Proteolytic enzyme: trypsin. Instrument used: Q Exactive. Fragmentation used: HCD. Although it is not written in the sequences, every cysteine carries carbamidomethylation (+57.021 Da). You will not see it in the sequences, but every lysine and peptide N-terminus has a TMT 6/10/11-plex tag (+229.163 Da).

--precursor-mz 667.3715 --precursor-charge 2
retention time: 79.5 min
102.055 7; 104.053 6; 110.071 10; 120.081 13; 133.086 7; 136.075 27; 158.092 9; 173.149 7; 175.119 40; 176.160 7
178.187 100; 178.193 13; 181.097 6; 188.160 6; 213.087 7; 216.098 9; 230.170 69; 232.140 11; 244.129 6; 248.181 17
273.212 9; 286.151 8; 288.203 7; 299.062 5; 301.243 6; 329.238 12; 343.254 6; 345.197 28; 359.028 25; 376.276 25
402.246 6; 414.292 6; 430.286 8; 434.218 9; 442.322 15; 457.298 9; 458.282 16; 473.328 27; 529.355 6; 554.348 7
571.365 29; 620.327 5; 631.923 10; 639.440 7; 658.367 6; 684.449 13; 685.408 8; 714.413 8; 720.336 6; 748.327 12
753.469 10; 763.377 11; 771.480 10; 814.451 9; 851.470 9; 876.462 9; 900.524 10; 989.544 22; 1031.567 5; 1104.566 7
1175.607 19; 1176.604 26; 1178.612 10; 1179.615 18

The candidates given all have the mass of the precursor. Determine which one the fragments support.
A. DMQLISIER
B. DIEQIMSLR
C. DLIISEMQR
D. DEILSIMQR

C, namely DLIISEMQR.

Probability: 0.99
What each peak is: Imm-E (102.055); Imm-M (104.053); y1-NH3 (158.092); y1 (175.119); cleaved tag (230.170); y2-NH3 (286.151); b1 (345.197); a2 (430.286); y3 (434.218); b2 (458.282); b3 (571.365); parent-H2O^2 (658.367); b4 (684.449); b5-H2O (753.469); y6 (763.377); b5 (771.480); y7 (876.462); b6 (900.524); y8 (989.544); b7 (1031.567)